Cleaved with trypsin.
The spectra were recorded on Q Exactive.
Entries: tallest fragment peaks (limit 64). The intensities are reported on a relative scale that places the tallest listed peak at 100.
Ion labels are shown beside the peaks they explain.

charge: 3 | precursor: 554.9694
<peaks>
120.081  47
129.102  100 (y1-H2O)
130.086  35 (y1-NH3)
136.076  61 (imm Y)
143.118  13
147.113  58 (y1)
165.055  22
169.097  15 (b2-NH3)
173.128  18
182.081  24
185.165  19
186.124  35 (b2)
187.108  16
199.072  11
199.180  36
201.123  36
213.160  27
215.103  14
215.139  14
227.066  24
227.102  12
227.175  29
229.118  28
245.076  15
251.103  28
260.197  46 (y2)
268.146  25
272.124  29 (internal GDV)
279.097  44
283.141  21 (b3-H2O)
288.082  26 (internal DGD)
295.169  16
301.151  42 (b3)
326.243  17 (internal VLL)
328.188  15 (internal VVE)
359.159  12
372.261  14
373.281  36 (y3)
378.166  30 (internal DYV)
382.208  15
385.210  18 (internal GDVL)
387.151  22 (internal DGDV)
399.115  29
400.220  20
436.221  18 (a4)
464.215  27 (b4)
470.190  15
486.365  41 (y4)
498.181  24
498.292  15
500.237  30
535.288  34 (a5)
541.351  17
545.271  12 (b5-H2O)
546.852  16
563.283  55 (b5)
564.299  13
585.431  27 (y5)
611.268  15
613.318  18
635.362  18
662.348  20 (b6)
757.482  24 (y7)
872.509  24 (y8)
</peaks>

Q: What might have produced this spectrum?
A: GKDYVVEDGDVLLIK (0.99)

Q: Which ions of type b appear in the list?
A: b2, b3, b4, b5 and b6.

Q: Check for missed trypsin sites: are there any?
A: 1 left uncut: after K2.